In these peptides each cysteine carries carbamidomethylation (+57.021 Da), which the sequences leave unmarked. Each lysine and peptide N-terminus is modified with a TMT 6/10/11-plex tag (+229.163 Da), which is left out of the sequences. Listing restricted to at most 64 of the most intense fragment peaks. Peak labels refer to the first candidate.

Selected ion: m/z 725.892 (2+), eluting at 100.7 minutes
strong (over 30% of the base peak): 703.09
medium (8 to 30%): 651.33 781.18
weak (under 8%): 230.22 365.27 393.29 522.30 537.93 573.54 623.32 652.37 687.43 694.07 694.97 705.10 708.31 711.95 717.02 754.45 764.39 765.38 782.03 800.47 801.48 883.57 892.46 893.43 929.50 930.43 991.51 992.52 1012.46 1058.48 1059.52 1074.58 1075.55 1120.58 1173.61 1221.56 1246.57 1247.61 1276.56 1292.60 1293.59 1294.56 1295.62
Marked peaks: y7 = 800.47; y8 = 929.50; y9 = 1058.48; b1 = 393.29; b2 = 522.30; b3 = 651.33; b4 = 764.39; b5 = 892.46; b6 = 991.51; b7 = 1120.58; b9 = 1276.56; precursor-18^2 = 717.02; b3 13C = 652.37; b4 13C = 765.38; y7 13C = 801.48; b5 13C = 893.43; y8 13C = 930.43; b6 13C = 992.52; y9 13C = 1059.52
Top hit: YEELQVT(+27.99)VGR
ID confidence: 75%
Other possibilities: none close
Observed mass: 1449.769 Da

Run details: Derived from Homo sapiens. Protease for the digest: trypsin. Method used for fragmentation: CID. The fragment scans are low resolution (about ±0.5 m/z).